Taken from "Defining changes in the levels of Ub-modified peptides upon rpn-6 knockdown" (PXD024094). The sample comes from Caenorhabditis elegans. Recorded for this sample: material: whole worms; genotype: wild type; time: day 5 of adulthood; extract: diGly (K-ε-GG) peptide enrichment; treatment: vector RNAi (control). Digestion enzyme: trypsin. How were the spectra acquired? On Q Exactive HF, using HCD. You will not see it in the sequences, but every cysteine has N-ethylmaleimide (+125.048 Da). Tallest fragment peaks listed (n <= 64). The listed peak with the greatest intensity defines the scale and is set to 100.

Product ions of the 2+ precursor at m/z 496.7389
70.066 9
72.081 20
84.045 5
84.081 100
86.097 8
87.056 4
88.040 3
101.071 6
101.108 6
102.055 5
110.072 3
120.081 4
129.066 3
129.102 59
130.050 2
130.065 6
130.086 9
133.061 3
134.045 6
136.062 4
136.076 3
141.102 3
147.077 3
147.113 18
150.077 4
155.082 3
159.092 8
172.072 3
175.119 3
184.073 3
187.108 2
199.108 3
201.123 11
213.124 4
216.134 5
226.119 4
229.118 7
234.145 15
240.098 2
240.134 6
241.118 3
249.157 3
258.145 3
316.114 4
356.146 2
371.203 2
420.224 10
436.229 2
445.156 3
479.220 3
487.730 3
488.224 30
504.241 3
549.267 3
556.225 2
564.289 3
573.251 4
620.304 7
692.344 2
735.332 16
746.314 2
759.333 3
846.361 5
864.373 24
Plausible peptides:
  KEDAEWSK [almost certain, 99%]
Intensity explained: 70% | Bond coverage: 7 of 7 | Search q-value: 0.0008 | Precursor neutral mass: 991.463 Da | Termini: one end was not made by the enzyme | Residues whose order the peaks leave open: none
Ions assigned: y1 +K 147.113, y2 +S 234.145, y3 +W 420.224, y4 +E 549.267, y5 +A 620.304, y6 +D 735.332, y7 +E 864.373, b2 +KE 258.145, b5 +DAE 573.251, b6 +W 759.333, b7 +S 846.361, y1-H2O 129.102, y1-NH3 130.086, y2-H2O 216.134, b2-H2O 240.134, b2-NH3 241.118, b3-NH3 356.146, b5-NH3 556.225, a1 101.108, p-H2O(2+) 487.730, p-NH3(2+) 488.224, internal EDA 316.114, internal EDAE 445.156, imm(E-H2O) 84.045, imm(K-NH3) 84.081, imm(D) 88.040, imm(E) 102.055, imm(W) 159.092